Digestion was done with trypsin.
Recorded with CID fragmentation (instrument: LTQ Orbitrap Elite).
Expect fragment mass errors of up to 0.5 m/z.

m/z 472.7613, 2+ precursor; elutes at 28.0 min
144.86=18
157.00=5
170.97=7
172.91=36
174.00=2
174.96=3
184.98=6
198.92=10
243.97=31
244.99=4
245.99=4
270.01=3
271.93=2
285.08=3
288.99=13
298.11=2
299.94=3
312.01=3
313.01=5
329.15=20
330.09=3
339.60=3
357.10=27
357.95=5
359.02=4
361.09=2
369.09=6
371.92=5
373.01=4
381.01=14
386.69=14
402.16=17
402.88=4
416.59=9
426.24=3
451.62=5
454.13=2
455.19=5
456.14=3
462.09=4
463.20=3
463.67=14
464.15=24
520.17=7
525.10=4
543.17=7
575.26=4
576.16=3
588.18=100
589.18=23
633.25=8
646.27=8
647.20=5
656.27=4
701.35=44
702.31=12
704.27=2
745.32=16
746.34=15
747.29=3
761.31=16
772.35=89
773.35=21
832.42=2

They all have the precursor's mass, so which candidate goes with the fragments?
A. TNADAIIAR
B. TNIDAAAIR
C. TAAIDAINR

Which one? C, TAAIDAINR.

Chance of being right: 98%
Assigned peaks:
- a2+, 144.86
- y1-H2O+, 157.00
- b2+, 172.91
- y1+, 174.96
- b3+, 243.97
- y2+, 288.99
- a4+, 329.15
- b4+, 357.10
- b4+ isotope, 357.95
- y7++, 386.69
- y3+, 402.16
- b5-H2O+, 454.13
- prec-H2O++, 463.67
- b6-H2O+, 525.10
- b6+, 543.17
- y5+, 588.18
- y5+ isotope, 589.18
- b7+, 656.27
- y6+, 701.35
- y6+ isotope, 702.31
- y7+, 772.35
- y7+ isotope, 773.35